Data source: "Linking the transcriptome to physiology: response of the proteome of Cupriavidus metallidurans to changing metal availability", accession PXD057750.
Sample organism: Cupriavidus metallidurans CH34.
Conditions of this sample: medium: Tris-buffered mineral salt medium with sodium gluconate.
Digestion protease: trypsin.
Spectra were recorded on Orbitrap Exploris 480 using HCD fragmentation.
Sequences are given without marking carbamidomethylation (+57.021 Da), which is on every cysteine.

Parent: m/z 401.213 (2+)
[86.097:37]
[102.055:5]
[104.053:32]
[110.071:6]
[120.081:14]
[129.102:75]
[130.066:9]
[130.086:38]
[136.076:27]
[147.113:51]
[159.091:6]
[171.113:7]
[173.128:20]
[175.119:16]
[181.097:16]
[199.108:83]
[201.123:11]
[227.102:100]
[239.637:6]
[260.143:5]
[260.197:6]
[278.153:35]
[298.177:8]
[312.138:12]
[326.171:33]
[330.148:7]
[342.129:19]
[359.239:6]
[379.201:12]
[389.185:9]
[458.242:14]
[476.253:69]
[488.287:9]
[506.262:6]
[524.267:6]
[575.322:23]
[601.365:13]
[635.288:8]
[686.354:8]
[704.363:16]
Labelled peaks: y1+ (147.113), y2+ (278.153), y3+ (379.201), y4+ (476.253), y5+ (575.322), y6+ (704.363), b2+ (227.102), b3+ (326.171), b5+ (524.267), y1-H2O+ (129.102), y1-NH3+ (130.086), y2-H2O+ (260.143), y4-H2O+ (458.242), y6-H2O+ (686.354), b5-H2O+ (506.262), a2+ (199.108), a3+ (298.177), internal PTM-H2O (312.138), internal PTM (330.148), immonium E (102.055), immonium M (104.053)
Proposed sequence: PEVPTMK
Estimated probability: 99%
Next best: none in contention
Modified residues: none; Chemical formula: C35H60N8O11S; Bond coverage: 6 of 6; Protein: Extra-cytoplasmic Solute Receptor (bug, Q1LMH8); Residues: 238-244; Species: Cupriavidus metallidurans; Precursor neutral mass: 800.411 Da; Cleavage: one end was not made by the enzyme; Residues the ladder does not order: none